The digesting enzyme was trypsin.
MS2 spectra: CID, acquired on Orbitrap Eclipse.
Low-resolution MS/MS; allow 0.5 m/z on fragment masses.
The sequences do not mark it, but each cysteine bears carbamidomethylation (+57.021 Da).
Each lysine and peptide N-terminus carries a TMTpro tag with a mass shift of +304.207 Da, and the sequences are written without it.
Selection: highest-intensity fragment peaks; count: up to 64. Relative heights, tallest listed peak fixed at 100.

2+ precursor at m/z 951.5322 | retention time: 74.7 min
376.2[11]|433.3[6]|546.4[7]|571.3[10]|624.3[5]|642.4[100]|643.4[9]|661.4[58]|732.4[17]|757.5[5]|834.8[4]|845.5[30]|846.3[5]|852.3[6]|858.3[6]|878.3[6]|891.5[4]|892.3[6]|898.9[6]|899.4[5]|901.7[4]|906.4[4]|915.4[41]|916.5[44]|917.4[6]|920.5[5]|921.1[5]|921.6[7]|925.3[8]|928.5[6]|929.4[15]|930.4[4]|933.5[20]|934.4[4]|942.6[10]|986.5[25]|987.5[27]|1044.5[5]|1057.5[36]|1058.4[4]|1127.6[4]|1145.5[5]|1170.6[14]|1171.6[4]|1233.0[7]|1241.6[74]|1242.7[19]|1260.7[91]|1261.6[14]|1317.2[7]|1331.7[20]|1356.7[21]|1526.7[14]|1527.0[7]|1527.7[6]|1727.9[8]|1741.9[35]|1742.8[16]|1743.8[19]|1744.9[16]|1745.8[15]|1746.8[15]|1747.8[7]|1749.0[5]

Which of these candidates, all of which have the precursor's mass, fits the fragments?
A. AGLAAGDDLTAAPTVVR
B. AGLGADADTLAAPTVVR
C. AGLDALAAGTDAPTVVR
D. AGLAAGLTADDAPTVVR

Final answer: C, AGLDALAAGTDAPTVVR. Count of matched b and y ions: 11 for A, 10 for B, 24 for C and 15 for D.

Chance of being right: 99%
Assignments: [(571.3, "y(5)"), (642.4, "y(6)"), (757.5, "y(7)"), (858.3, "y(8)"), (915.4, "y(9)"), (986.5, "y(10)"), (1057.5, "y(11)"), (1170.6, "y(12)"), (1241.6, "y(13)"), (1356.7, "y(14)"), (1526.7, "y(16)"), (376.2, "b(1)"), (433.3, "b(2)"), (546.4, "b(3)"), (661.4, "b(4)"), (732.4, "b(5)"), (845.5, "b(6)"), (916.5, "b(7)"), (987.5, "b(8)"), (1044.5, "b(9)"), (1145.5, "b(10)"), (1260.7, "b(11)"), (1331.7, "b(12)"), (1727.9, "b(16)"), (624.3, "y(6)-18"), (1127.6, "b(10)-18"), (942.6, "prec-18^2+"), (917.4, "b(7) M+1"), (1058.4, "y(11) M+1"), (1171.6, "y(12) M+1"), (1261.6, "b(11) M+1")]